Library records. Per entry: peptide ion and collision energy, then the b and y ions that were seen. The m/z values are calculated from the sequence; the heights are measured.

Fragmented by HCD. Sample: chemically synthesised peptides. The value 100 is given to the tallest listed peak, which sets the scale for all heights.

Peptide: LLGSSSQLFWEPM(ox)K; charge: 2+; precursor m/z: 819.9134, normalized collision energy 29
147.113 | 11 (y1)
227.175 | 40 (b2)
284.197 | 13 (b3)
294.148 | 8 (y2)
371.229 | 7 (b4)
391.201 | 100 (y3)
520.244 | 26 (y4)
673.352 | 9 (b7)
706.323 | 24 (y5)
786.436 | 4 (b8)
853.391 | 28 (y6)
933.504 | 4 (b9)
966.475 | 18 (y7)
1094.534 | 5 (y8)
1119.583 | 7 (b10)
1181.566 | 12 (y9)
1268.598 | 8 (y10)
1412.651 | 18 (y12)

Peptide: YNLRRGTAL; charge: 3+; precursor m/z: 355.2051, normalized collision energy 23
132.102 | 18 (y1)
203.139 | 1 (y2)
278.114 | 1 (b2)
337.209 | 3 (y6++)
352.204 | 1 (b5++)
393.751 | 19 (y7++)
431.238 | 20 (b7++)
450.772 | 88 (y8++)
466.757 | 100 (b8++)

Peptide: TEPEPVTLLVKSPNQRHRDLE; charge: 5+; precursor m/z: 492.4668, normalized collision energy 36
148.060 | 1 (y1)
231.098 | 26 (b2)
261.145 | 1 (y2)
328.150 | 8 (b3)
457.193 | 14 (b4)
460.576 | 4 (y11+++)
477.249 | 1 (y7++)
493.599 | 2 (y12+++)
531.294 | 8 (y13+++)
532.273 | 3 (y4)
534.271 | 2 (y8++)
554.246 | 12 (b5)
568.988 | 6 (y14+++)
582.797 | 24 (y9++)
602.671 | 3 (y15+++)
626.313 | 67 (y10++)
653.314 | 3 (b6)
669.331 | 11 (y5)
690.361 | 100 (y11++)
739.895 | 83 (y12++)
796.437 | 58 (y13++)
852.979 | 8 (y14++)
895.494 | 2 (b16++)
903.503 | 13 (y15++)
953.037 | 2 (y16++)

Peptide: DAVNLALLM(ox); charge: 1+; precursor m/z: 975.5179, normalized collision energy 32
166.053 | 62 (y1)
187.071 | 16 (b2)
279.137 | 75 (y2)
286.140 | 33 (b3)
392.221 | 26 (y3)
400.183 | 51 (b4)
463.258 | 19 (y4)
513.267 | 84 (b5)
576.343 | 6 (y5)
584.304 | 100 (b6)
697.388 | 41 (b7)
810.472 | 7 (b8)

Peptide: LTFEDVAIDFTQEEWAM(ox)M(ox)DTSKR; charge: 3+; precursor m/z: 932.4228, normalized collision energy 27
215.139 | 24 (b2)
606.277 | 8 (b5)
705.345 | 8 (b6)
776.383 | 9 (b7)
896.387 | 15 (y14++)
953.901 | 54 (y15++)
1010.443 | 56 (y16++)
1045.962 | 100 (y17++)
1095.496 | 33 (y18++)
1153.009 | 50 (y19++)
1217.531 | 29 (y20++)
1291.065 | 33 (y21++)

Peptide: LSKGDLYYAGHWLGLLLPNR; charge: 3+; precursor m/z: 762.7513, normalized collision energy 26
175.119 | 6 (y1)
201.123 | 13 (b2)
329.218 | 6 (b3)
386.215 | 40 (y3)
499.299 | 29 (y4)
501.267 | 10 (b5)
541.329 | 2 (y9++)
603.301 | 37 (b11++)
609.859 | 10 (y10++)
612.383 | 27 (y5)
614.351 | 10 (b6)
638.370 | 8 (y11++)
673.888 | 8 (y12++)
752.883 | 57 (b13++)
755.420 | 21 (y13++)
777.414 | 9 (b7)
781.394 | 15 (b14++)
782.488 | 100 (y7)
836.952 | 16 (y14++)
837.936 | 34 (b15++)
893.494 | 17 (y15++)
894.478 | 26 (b16++)
895.572 | 51 (y8)
940.477 | 2 (b8)
951.007 | 26 (y16++)
951.020 | 26 (b17++)
979.518 | 72 (y17++)
1011.515 | 5 (b9)
1043.565 | 19 (y18++)
1068.536 | 7 (b10)
1081.652 | 26 (y9)
1087.081 | 9 (y19++)
1205.595 | 7 (b11)
1218.711 | 2 (y10)
1275.732 | 4 (y11)

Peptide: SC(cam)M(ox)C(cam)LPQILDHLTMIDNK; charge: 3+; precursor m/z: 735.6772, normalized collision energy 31
131.081 | 4 (y2++)
147.113 | 15 (y1)
248.070 | 46 (b2)
261.156 | 46 (y2)
376.183 | 19 (y3)
395.105 | 9 (b3)
486.253 | 3 (y8++)
489.267 | 8 (y4)
555.136 | 8 (b4)
600.308 | 3 (y10++)
620.307 | 8 (y5)
668.220 | 3 (b5)
720.879 | 3 (y12++)
721.355 | 19 (y6)
769.406 | 100 (y13++)
825.948 | 19 (y14++)
834.439 | 9 (y7)
905.963 | 16 (y15++)
971.498 | 14 (y8)
979.481 | 13 (y16++)
1086.525 | 13 (y9)
1199.609 | 13 (y10)
1312.693 | 7 (y11)
1537.804 | 4 (y13)

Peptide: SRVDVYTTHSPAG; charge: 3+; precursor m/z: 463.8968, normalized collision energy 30
147.076 | 5 (y2)
229.622 | 4 (b4++)
244.129 | 9 (y3)
331.161 | 9 (y4)
335.661 | 2 (y7++)
343.209 | 2 (b3)
458.236 | 87 (b4)
468.220 | 4 (y5)
530.265 | 16 (b9++)
557.304 | 100 (b5)
569.268 | 7 (y6)
573.775 | 59 (y11++)
573.781 | 59 (b10++)
622.307 | 14 (b11++)
657.826 | 18 (b12++)
670.315 | 23 (y7)
720.367 | 14 (b6)
821.415 | 4 (b7)
833.379 | 5 (y8)
922.463 | 6 (b8)

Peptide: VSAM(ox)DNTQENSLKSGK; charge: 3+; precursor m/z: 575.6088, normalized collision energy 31
147.113 | 3 (y1)
187.108 | 25 (b2)
204.134 | 8 (y2)
258.145 | 2 (b3)
291.166 | 24 (y3)
310.192 | 2 (y6++)
367.214 | 7 (y7++)
405.180 | 3 (b4)
419.261 | 14 (y4)
431.735 | 4 (y8++)
495.764 | 3 (y9++)
520.207 | 3 (b5)
532.345 | 9 (y5)
546.288 | 7 (y10++)
603.310 | 13 (y11++)
619.377 | 14 (y6)
634.250 | 3 (b6)
660.823 | 36 (y12++)
733.420 | 21 (y7)
734.341 | 44 (y13++)
761.346 | 10 (b14++)
769.859 | 63 (y14++)
813.375 | 100 (y15++)
862.463 | 25 (y8)
990.521 | 9 (y9)
1091.569 | 8 (y10)
1205.612 | 5 (y11)
1320.639 | 6 (y12)

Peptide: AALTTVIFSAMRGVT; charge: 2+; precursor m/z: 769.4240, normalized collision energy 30
143.081 | 6 (b2)
219.134 | 1 (y2)
256.166 | 17 (b3)
276.155 | 1 (y3)
357.213 | 17 (b4)
432.257 | 9 (y4)
458.261 | 6 (b5)
557.329 | 14 (b6)
563.297 | 12 (y5)
634.334 | 15 (y6)
660.361 | 1 (b13++)
670.413 | 4 (b7)
721.366 | 43 (y7)
817.482 | 1 (b8)
868.435 | 77 (y8)
981.519 | 100 (y9)
1080.587 | 33 (y10)
1181.635 | 27 (y11)
1262.693 | 3 (b12)
1282.682 | 18 (y12)
1319.714 | 5 (b13)
1395.766 | 2 (y13)

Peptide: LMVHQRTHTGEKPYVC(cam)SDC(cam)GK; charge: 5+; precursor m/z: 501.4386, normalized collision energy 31
147.113 | 24 (y1)
204.134 | 35 (y2)
245.132 | 23 (b2)
363.631 | 17 (y6++)
364.165 | 84 (y3)
413.165 | 7 (y7++)
433.737 | 6 (b7++)
543.223 | 15 (y9++)
552.790 | 8 (b9++)
560.288 | 21 (b14+++)
566.224 | 75 (y5)
607.271 | 13 (y10++)
645.822 | 13 (b11++)
674.976 | 33 (y17+++)
700.303 | 20 (y12++)
720.662 | 44 (y18+++)
726.255 | 100 (y6)
750.827 | 13 (y13++)
825.323 | 24 (y7)
1085.439 | 14 (y9)

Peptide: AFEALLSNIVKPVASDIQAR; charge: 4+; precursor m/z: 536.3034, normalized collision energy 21
219.113 | 100 (b2)
348.155 | 32 (b3)
374.215 | 10 (y3)
419.193 | 21 (b4)
537.646 | 18 (y15+++)
575.340 | 14 (y16+++)
592.343 | 23 (y11++)
642.034 | 24 (y18+++)
642.372 | 44 (b12++)
645.361 | 11 (b6)
732.393 | 10 (b7)
749.423 | 38 (y14++)
805.965 | 21 (y15++)
862.507 | 11 (y16++)

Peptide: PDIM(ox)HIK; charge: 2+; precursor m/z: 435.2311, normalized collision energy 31
147.113 | 71 (y1)
213.087 | 82 (b2)
260.197 | 30 (y2)
305.636 | 17 (b5++)
326.171 | 9 (b3)
329.191 | 7 (y5++)
362.178 | 7 (b6++)
386.705 | 6 (y6++)
397.256 | 27 (y3)
473.206 | 20 (b4)
544.291 | 24 (y4)
610.265 | 58 (b5)
657.375 | 46 (y5)
723.349 | 14 (b6)
772.402 | 100 (y6)

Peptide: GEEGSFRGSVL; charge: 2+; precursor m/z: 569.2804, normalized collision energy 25
132.102 | 37 (y1)
187.071 | 86 (b2)
231.170 | 20 (y2)
316.114 | 21 (b3)
373.135 | 5 (b4)
375.224 | 3 (y4)
454.199 | 10 (b9++)
460.167 | 5 (b5)
476.248 | 22 (y9++)
503.733 | 25 (b10++)
531.325 | 10 (y5)
540.770 | 2 (y10++)
607.236 | 1 (b6)
678.393 | 26 (y6)
763.337 | 12 (b7)
765.425 | 26 (y7)
822.447 | 100 (y8)
907.390 | 35 (b9)
951.489 | 81 (y9)
1006.459 | 49 (b10)